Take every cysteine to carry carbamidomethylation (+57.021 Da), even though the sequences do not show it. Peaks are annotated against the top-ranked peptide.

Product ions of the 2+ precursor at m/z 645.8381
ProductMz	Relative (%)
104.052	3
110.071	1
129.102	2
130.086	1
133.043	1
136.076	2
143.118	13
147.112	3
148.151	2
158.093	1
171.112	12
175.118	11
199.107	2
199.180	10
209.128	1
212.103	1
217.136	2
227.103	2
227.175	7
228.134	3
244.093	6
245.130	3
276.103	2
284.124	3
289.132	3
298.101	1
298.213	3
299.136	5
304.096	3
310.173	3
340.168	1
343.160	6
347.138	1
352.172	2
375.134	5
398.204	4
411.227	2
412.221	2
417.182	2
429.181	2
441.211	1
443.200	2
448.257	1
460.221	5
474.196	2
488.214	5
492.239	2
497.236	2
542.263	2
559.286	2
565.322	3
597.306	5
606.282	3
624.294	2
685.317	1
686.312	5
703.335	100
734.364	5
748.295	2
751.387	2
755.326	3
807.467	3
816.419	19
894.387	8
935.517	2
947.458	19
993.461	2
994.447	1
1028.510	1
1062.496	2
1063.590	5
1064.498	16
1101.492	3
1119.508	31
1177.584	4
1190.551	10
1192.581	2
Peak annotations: 147.112 y1+ +K, 310.173 y2+ +Y, 441.211 y3+ +M, 597.306 y5+ +GV, 734.364 y6+ +H, 894.387 y7+ +C, 993.461 y8+ +V, 497.236 y8++, 1064.498 y9+ +A, 1177.584 y10+ +L, 227.175 b2+ +IL, 298.213 b3+ +A, 751.387 b7+, 129.102 y1-H2O+, 130.086 y1-NH3+, 199.180 a2+, 104.052 M immonium, 110.071 H immonium, 133.043 C(cam) immonium, 136.076 Y immonium
Match: ILAVCHGVMYK
P(correct): 99%
Calculated monoisotopic mass: 1289.6624 Da; Precursor error: -0.6 ppm; Matched intensity: 20%; Bonds covered: 10 of 10; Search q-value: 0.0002

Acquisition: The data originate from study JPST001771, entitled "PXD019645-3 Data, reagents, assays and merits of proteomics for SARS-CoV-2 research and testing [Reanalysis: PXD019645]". Proteolytic enzyme: trypsin. These spectra were measured on Orbitrap Fusion Lumos.